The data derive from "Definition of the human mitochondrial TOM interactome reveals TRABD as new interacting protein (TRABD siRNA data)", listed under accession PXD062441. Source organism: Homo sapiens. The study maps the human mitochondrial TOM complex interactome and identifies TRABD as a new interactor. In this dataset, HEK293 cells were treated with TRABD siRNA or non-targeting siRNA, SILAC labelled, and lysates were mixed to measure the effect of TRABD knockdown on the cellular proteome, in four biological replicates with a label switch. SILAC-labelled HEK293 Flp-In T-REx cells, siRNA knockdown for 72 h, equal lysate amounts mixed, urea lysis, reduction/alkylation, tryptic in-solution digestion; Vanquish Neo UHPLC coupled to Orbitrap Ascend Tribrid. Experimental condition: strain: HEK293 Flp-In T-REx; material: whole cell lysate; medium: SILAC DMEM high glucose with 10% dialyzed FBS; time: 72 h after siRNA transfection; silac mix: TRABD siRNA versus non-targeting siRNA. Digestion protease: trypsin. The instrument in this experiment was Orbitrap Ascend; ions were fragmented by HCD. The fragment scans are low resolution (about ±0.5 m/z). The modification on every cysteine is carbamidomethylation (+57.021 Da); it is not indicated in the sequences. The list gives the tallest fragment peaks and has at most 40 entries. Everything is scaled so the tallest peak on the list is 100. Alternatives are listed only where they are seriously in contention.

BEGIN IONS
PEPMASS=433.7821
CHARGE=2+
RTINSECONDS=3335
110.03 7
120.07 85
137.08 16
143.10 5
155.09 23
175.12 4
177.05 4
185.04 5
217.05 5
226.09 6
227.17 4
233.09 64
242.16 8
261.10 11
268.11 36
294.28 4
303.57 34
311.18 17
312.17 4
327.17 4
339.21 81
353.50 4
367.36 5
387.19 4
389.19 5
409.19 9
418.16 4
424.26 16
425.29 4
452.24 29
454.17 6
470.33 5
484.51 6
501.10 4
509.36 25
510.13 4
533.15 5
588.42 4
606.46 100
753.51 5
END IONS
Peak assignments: y1 at 155.09; y2 at 268.11; y3 at 339.21; y4 at 452.24; y5 at 509.36; y6 at 606.46; y6++ at 303.57; y7 at 753.51; b2 at 261.10; y1-H2O at 137.08; a2 at 233.09; a4 at 387.19; F immonium at 120.07
What it could be: {"LFPGLAIK[Label:13C(6)15N(2)]": 0.99}
Error: -2.3 ppm; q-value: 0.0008; Organism: Homo sapiens; Order not fixed by the main ion series: none